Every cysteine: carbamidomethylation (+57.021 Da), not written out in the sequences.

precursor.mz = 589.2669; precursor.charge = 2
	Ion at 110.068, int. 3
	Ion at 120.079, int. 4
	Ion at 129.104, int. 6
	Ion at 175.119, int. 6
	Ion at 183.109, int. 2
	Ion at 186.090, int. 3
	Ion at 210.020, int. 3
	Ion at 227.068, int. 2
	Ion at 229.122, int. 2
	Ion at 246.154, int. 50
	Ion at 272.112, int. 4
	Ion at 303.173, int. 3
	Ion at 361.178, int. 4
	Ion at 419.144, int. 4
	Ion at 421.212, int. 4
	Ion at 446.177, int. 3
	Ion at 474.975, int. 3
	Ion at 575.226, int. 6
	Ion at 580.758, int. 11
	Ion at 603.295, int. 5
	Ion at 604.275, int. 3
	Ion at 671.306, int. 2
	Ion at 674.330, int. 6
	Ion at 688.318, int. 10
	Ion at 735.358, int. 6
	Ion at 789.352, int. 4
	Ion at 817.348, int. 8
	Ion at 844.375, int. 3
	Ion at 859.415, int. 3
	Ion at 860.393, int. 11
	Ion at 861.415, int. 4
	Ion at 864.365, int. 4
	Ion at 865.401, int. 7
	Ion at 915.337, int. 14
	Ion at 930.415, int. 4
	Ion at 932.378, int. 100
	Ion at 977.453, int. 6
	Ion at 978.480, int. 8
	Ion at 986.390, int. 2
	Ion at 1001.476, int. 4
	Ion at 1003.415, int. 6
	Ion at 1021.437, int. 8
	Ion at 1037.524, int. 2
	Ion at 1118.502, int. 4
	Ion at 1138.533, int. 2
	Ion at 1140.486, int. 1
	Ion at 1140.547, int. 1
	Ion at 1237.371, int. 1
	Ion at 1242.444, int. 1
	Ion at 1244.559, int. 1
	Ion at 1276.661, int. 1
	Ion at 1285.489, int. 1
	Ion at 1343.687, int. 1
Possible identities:
* RCEELEDAR [very high]
Elemental formula: C45H76N16O19S; Precursor mass error: -0.1 ppm; Cleavages seen: 7 of 8; Neutral mass: 1176.519 Da; Residues the ladder does not order: C2-E3
Explained peaks:
175.119: y(1)
246.154: y(2)
361.178: y(3)
446.177: b(3)
575.226: b(4)
580.758: parent-NH3²⁺
688.318: b(5)
789.352: a(6)
817.348: b(6)
844.375: y(7)-NH3
915.337: b(7)-NH3
932.378: b(7)
986.390: b(8)-NH3
1003.415: b(8)
1021.437: y(8)

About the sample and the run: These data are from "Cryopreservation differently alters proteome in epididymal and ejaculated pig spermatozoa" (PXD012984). Biological source: Sus scrofa domesticus. Experimental condition: material: spermatozoa. Protease: trypsin. The peptides were measured on TripleTOF 5600.